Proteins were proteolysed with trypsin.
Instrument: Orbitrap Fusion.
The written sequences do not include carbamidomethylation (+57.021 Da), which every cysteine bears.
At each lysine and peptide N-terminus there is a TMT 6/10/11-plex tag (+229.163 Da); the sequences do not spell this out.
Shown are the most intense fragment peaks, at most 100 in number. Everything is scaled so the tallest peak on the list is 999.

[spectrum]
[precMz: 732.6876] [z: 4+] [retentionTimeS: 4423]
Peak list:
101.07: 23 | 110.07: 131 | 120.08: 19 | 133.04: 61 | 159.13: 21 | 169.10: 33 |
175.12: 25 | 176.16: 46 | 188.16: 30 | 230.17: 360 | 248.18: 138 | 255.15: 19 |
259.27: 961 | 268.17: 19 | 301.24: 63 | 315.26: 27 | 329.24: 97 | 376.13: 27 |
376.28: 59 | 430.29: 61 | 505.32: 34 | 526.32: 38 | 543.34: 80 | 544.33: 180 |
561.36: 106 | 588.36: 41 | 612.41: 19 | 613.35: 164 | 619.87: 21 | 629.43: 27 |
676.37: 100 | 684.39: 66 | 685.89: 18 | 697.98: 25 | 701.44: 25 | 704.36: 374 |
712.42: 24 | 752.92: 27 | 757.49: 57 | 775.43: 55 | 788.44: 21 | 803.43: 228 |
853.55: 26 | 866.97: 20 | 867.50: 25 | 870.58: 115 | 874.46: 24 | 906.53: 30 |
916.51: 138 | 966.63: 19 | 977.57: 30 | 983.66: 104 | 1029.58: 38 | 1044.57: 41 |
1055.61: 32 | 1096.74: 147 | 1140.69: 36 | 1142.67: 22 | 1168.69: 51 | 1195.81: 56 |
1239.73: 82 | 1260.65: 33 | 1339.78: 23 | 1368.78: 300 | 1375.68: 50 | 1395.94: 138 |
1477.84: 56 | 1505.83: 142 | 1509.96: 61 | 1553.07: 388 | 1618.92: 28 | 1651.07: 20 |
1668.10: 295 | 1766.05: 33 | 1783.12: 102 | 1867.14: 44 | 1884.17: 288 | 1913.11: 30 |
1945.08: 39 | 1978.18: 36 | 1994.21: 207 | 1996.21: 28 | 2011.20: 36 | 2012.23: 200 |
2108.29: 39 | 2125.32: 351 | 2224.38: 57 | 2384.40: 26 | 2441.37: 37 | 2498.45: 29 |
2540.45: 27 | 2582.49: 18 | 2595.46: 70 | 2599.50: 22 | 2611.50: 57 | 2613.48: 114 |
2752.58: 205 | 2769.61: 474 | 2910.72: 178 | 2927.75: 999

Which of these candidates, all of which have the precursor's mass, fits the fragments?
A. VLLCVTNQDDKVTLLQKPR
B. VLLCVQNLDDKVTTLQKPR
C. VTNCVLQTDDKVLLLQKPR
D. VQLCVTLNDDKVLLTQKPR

Candidate C.

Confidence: very high, 99%
Ions assigned: 101.07 Q immonium; 133.04 C(cam) immonium; 175.12 y(1); 230.17 intact tag; 255.15 y(2)-NH3; 301.24 a(1); 329.24 b(1); 376.13 TNC internal; 430.29 b(2); 526.32 b(3)-H2O; 544.33 b(3); 612.41 y(3)-NH3; 629.43 y(3); 676.37 a(4); 704.36 b(4); 757.49 y(4); 775.43 a(5); 803.43 b(5); 853.55 y(5)-NH3; 866.97 b(11)(2+); 870.58 y(5); 916.51 b(6); 966.63 y(6)-NH3; 983.66 y(6); 1029.58 b(14)(2+); 1044.57 b(7); 1096.74 y(7); 1195.81 y(8); 1260.65 b(9); 1375.68 b(10); 1553.07 y(9); 1651.07 y(10)-NH3; 1668.10 y(10); 1783.12 y(11); 1867.14 y(12)-NH3; 1884.17 y(12); 1945.08 b(13); 1994.21 y(13)-H2O; 2012.23 y(13); 2108.29 y(14)-NH3; 2125.32 y(14); 2224.38 y(15); 2384.40 y(16); 2498.45 y(17); 2582.49 y(18)-NH3; 2599.50 y(18); 2927.75 precursor